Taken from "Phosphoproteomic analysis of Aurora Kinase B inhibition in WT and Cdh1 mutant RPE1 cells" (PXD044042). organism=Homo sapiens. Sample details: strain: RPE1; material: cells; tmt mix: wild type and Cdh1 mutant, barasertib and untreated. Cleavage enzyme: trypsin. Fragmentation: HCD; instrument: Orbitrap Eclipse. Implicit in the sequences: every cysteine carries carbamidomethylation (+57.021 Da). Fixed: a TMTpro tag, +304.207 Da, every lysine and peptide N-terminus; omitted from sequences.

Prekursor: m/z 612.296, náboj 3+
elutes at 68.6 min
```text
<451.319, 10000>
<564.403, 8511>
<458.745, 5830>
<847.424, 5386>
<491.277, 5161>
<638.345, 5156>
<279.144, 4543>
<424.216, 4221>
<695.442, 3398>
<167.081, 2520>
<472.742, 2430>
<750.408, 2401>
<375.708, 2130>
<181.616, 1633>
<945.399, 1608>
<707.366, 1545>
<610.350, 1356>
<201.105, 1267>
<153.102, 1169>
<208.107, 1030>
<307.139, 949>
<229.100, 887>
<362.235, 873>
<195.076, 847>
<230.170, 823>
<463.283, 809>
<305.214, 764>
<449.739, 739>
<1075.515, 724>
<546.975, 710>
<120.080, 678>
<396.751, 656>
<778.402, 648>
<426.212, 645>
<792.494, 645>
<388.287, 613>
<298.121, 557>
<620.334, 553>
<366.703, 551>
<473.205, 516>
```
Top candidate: GEFS[+79.9663]AS[+79.9663]PMLK
Match confidence: 99%
PTMs: phosphorylation on S4 and phosphorylation on S6 | Molecular formula: C63[13C]14H127N13[15N]4O27P2S | Calculated mass: 1833.8634 Da | Explained intensity: 52% | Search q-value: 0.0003 | Protein: Serine/arginine repetitive matrix protein 2 (SRRM2, Q9UQ35) | Observed mass: 1833.866 Da | Residues whose order the peaks leave open: S4-S6
Peak labels:
ion	m/z
y1	451.319
y2	564.403
y3	695.442
y4	792.494
y4^2	396.751
b1	362.235
b2	491.277
b3	638.345
b3-18	620.334
b4-98	707.366
b5-98	778.402
b6-98	945.399
a2	463.283
a3	610.350
int(PM-28)	201.105
int(PM)	229.100
immonium F	120.080
intact tag	305.214